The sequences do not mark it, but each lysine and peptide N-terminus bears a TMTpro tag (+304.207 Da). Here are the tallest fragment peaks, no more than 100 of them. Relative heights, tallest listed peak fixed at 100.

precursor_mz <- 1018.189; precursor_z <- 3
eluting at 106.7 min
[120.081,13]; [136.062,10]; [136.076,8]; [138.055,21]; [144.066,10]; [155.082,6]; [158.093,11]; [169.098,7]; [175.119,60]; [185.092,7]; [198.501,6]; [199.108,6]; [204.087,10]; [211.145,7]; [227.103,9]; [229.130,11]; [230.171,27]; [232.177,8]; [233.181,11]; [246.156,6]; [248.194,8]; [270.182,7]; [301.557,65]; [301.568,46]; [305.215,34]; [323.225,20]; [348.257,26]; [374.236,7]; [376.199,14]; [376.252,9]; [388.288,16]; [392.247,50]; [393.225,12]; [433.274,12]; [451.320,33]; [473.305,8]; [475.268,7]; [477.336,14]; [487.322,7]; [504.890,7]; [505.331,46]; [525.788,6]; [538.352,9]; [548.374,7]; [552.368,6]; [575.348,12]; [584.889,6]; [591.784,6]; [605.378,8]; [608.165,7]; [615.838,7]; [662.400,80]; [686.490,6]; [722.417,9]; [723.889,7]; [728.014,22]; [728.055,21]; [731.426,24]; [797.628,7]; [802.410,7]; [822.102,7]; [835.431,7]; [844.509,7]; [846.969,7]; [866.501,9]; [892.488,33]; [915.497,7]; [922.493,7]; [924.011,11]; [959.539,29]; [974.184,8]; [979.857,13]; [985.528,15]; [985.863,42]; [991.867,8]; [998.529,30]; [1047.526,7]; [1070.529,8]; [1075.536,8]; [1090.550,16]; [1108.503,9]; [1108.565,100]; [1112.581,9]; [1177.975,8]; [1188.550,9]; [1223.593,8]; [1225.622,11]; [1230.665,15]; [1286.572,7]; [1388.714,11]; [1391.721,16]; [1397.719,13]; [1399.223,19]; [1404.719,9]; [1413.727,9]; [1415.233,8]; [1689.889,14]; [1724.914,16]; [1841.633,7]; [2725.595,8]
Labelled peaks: 175.12 y1 +R, 246.16 y2 +A, 393.23 y3 +F, 605.38 y5 +LV, 662.40 y6 +G, 892.49 y8 +TE, 1108.57 y10 +SE, 1223.59 y11 +D, 392.25 b1 +S, 505.33 b2 +L, 731.43 b4 +PE, 844.51 b5 +L, 959.54 b6 +D, 1230.67 b8 +RD, 615.84 b8++, 915.50 b10++ +KS[+79.9663], 158.09 y1-NH3, 229.13 y2-NH3, 376.20 y3-NH3, 475.27 y4-NH3, 1090.55 y10-H2O, 1724.91 y13-H3PO4, 998.53 y15-H3PO4++, 1112.58 y17-H3PO4++, 1225.62 y19-H3PO4++, 487.32 b2-H2O, 866.50 b10-H3PO4++, 924.01 b11-H3PO4++, 477.34 a2, 985.53 precursor-H3PO4+++, 199.11 int PE-CO, 211.15 int LP, 227.10 int PE, 270.18 int GLV, 120.08 imm. F, 305.22 tag ion, 985.86 precursor-H3PO4+++ isotope
Peptide: SLPELDRDKS[+79.9663]DSETEGLVFAR
Confidence: 99%
Chemical formula: C116[13C]14H213N30[15N]4O47P; Intensity explained: 51%; Bonds covered: 14 of 20; Organism: Mus musculus; Residues the ladder does not order: P3-E4, R7-D8, K9-S10, S12-E13, T14-E15, L17-V18

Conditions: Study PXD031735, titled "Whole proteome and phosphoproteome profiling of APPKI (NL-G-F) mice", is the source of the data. Sample from Mus musculus. Brains lysed, digested, labeled with 16 TMT tags and pooled; basic pH RP fractionation, 95% phosphopeptide enrichment and 5% whole proteome; nano-LC 2.5 h (proteome) or 4 h (phospho) gradient on Q Exactive HF. Sample conditions: material: brain. The digesting enzyme was trypsin. For these measurements the instrument was Q Exactive HF and fragmentation was done by HCD.